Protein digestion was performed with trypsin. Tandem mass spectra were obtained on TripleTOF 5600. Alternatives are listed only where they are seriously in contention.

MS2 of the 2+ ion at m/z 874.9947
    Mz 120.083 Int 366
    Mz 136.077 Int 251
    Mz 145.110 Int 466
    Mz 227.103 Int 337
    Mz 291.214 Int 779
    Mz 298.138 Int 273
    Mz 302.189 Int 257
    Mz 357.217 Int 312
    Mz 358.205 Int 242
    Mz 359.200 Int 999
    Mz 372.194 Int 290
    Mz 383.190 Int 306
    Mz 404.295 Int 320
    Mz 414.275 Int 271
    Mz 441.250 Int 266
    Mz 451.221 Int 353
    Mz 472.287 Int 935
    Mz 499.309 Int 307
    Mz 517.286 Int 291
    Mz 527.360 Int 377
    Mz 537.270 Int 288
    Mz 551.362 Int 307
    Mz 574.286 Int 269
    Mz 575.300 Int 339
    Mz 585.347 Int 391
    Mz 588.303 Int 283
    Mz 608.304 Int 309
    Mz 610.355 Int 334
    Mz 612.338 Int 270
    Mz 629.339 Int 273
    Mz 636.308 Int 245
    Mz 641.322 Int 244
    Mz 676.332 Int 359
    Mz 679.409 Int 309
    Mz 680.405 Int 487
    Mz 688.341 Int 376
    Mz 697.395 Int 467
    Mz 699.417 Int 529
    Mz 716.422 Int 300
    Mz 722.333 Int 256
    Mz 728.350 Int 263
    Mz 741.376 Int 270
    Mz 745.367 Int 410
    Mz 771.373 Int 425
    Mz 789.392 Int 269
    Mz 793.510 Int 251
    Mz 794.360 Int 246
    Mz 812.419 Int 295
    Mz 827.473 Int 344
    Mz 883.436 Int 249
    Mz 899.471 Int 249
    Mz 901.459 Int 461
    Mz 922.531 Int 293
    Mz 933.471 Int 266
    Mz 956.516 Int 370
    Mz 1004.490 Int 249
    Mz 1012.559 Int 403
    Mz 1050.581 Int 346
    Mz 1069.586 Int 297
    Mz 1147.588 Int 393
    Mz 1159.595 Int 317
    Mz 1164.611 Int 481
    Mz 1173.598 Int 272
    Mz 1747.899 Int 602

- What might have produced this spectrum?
  [+144.1021]-VDLLNQEIEFLK[+144.1021]
Probability: 99%

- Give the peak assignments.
  120.083: imm F | 291.214: y1 | 359.200: b2 | 404.295: y2 | 472.287: b3 | 517.286: y7-NH3++ | 551.362: y3 | 680.405: y4 | 699.417: b5 | 793.510: y5 | 827.473: b6 | 922.531: y6 | 956.516: b7 | 1050.581: y7 | 1069.586: b8 | 1147.588: y8-NH3 | 1164.611: y8

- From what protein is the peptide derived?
  Keratin, type II cytoskeletal 2 epidermal (KRT2, P35908, Homo sapiens), residues 303 to 314.

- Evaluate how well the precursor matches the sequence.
  The error is -12.3 ppm, given a calculated m/z of 875.0055.